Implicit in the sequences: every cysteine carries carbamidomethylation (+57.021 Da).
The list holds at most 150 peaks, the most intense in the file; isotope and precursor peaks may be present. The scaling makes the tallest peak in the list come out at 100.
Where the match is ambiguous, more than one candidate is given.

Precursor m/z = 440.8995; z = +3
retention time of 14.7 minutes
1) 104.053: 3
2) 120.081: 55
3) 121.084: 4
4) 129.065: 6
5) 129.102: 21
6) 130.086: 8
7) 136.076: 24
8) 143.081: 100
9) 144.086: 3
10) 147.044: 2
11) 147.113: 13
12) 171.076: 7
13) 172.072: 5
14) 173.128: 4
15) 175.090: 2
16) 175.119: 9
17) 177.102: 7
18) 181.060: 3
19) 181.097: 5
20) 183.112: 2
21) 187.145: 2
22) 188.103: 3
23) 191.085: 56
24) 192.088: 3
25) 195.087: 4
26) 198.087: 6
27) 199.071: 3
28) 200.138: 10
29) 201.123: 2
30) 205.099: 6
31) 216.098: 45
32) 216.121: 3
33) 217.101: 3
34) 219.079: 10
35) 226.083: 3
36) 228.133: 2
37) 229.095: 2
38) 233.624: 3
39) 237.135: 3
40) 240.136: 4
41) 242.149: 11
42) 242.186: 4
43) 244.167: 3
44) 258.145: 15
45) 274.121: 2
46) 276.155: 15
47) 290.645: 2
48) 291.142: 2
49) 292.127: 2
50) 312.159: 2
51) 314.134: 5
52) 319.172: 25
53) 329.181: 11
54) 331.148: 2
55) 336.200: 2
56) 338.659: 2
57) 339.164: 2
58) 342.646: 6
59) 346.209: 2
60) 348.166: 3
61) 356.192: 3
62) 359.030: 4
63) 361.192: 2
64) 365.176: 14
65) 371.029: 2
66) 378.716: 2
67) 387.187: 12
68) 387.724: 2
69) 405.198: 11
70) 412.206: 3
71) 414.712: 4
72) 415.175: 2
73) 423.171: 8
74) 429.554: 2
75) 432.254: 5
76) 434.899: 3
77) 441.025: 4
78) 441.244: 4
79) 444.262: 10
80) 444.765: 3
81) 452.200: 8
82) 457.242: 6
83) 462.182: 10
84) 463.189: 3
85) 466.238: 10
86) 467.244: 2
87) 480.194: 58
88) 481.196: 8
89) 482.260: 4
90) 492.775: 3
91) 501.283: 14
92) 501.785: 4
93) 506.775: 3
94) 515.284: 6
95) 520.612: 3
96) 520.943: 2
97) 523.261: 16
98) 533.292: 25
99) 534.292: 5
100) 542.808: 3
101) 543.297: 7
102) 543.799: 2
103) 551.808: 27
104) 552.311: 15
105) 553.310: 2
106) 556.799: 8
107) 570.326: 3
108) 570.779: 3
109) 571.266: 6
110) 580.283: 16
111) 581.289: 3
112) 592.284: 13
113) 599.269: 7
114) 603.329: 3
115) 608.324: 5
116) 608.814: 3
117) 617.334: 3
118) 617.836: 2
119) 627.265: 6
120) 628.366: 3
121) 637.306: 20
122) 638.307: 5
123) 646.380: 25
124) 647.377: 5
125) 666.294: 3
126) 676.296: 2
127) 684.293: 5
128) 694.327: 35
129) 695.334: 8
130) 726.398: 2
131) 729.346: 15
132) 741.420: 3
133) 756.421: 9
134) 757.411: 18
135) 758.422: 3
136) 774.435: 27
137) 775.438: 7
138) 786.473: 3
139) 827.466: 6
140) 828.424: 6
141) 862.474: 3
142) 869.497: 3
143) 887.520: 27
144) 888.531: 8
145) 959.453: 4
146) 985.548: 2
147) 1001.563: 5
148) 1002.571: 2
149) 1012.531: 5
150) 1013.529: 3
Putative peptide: SMTNLQIKEEK
ID confidence: very strong
Lower-ranked matches: none close
Elemental formula: C55H97N15O20S
Theoretical neutral mass: 1319.6755 Da
Mass error: +0.9 ppm
Intensity explained: 37%
Backbone bonds with an ion: 10 of 10
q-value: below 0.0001
Source protein: ATP-dependent RNA helicase DDX19A (DDX19A, Q9NUU7)
Order not shown by the fragments: none
Marked peaks:
  147.113 y1 +K
  276.155 y2 +E
  405.198 y3 +E
  533.292 y4 +K
  646.380 y5 +I
  774.435 y6 +Q
  387.724 y6 2+
  887.520 y7 +L
  444.262 y7 2+
  1001.563 y8 +N
  501.283 y8 2+
  551.808 y9 2+ +T
  617.334 y10 2+ +M
  219.079 b2 +SM
  129.102 y1-H2O
  130.086 y1-NH3
  258.145 y2-H2O
  387.187 y3-H2O
  515.284 y4-H2O
  628.366 y5-H2O
  756.421 y6-H2O
  757.411 y6-NH3
  378.716 y6-H2O 2+
  492.775 y8-NH3 2+
  542.808 y9-H2O 2+
  543.297 y9-NH3 2+
  608.324 y10-H2O 2+
  608.814 y10-NH3 2+
  191.085 a2
  434.899 precursor-H2O 3+
  329.181 internal TNL
  356.192 internal NLQ
  457.242 internal TNLQ
  104.053 immonium M
  192.088 a2 M+1
  444.765 y7 2+ M+1
  501.785 y8 2+ M+1
  534.292 y4 M+1
  543.799 y9-NH3 2+ M+1
  552.311 y9 2+ M+1
  617.836 y10 2+ M+1
  647.377 y5 M+1
  758.422 y6-NH3 M+1
  775.438 y6 M+1
  888.531 y7 M+1
  1002.571 y8 M+1

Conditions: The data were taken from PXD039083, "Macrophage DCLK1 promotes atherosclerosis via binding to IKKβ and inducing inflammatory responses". organism=Homo sapiens. Proteolytic enzyme: trypsin. The instrument was Q Exactive Plus, and the fragmentation method was HCD.